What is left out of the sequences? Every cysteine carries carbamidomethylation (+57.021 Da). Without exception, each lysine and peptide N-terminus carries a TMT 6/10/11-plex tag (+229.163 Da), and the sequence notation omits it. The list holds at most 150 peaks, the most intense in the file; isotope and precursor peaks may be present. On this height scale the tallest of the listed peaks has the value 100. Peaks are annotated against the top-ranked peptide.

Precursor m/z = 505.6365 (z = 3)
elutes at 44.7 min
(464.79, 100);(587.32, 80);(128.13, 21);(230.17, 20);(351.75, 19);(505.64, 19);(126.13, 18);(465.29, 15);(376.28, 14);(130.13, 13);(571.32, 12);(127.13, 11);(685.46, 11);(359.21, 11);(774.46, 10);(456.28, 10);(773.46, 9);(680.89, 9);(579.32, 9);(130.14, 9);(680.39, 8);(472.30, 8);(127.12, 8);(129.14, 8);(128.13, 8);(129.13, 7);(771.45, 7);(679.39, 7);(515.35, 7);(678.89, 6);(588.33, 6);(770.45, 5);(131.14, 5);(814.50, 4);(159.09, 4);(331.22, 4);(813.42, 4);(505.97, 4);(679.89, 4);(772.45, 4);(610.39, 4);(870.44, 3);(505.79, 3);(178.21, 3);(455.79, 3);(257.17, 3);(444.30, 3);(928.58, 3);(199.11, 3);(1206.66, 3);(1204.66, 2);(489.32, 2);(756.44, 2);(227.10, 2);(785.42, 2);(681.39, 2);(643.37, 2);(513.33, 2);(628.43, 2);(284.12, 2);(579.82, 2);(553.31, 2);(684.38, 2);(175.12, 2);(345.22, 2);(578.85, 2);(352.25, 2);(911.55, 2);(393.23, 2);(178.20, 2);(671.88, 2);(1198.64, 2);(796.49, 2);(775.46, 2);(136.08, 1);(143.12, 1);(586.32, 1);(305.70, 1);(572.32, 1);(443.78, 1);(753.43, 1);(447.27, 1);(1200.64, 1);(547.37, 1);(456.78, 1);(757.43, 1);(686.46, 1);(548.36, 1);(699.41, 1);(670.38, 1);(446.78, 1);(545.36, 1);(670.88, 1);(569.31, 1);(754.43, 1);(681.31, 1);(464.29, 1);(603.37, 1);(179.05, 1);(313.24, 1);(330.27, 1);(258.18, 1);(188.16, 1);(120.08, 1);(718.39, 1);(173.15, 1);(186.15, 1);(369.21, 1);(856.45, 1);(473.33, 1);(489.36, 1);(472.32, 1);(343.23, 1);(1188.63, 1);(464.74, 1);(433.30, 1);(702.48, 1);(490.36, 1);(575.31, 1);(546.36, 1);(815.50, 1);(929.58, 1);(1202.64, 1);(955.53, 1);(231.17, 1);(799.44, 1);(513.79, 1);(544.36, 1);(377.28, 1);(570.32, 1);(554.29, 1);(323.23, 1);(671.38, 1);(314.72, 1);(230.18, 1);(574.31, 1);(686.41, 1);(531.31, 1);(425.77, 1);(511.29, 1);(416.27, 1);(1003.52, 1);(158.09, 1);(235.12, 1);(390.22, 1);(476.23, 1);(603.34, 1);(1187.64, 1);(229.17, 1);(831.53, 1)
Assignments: y1 376.28 | y3^2+ 323.23 | y4 702.48 | y4^2+ 351.75 | y5 831.53 | y5^2+ 416.27 | y6 928.58 | y6^2+ 464.79 | y8^2+ 578.85 | b1 359.21 | b2 472.30 | b3 587.32 | b4 684.38 | b5 813.42 | b6 870.44 | y2-NH3 515.35 | y2-NH3^2+ 258.18 | y3-NH3 628.43 | y3-NH3^2+ 314.72 | y4-NH3 685.46 | y4-NH3^2+ 343.23 | y5-NH3 814.50 | y6-NH3 911.55 | y6-H2O^2+ 455.79 | y6-NH3^2+ 456.28 | y7-NH3^2+ 513.79 | b3-H2O 569.31 | a1 331.22 | a2 444.30 | a5 785.42 | p^3+ 505.64 | internal PE-CO 199.11 | internal PE 227.10 | internal PEG 284.12 | internal PEGLR 553.31 | whole tag 230.17 | tag reporter 126.13 | tag reporter 127.12 | tag reporter 127.13 | tag reporter 128.13 | tag reporter 128.13 | tag reporter 129.13 | tag reporter 129.14 | tag reporter 130.13 | tag reporter 130.14 | tag reporter 131.14 | whole tag 13C 231.17 | y4^2+ 13C 352.25 | y1 13C 377.28 | y6-NH3^2+ 13C 456.78 | y6^2+ 13C 465.29 | p^3+ 13C 505.97 | b3-H2O 13C 570.32 | b3 13C 588.33 | y4-NH3 13C 686.46 | y5-NH3 13C 815.50 | y6 13C 929.58
Best candidate: ELDPEGLRK
How sure: 0.99
Calculated mass: 1513.8870 Da; Precursor mass error: +0.5 ppm; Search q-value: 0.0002; Taxon: Mus musculus

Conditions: The sample material stems from Mus musculus. Conditions of this sample: run type: fraction series; material: liver; genotype: Hlcs floxed; time: 24 h fasted; tmt mix: eGFP-injected control and iCre-injected Hlcs liver knockout; fraction: 13. The sample was digested using trypsin. The mass spectrometer used was Orbitrap Fusion Lumos, with HCD as the fragmentation method.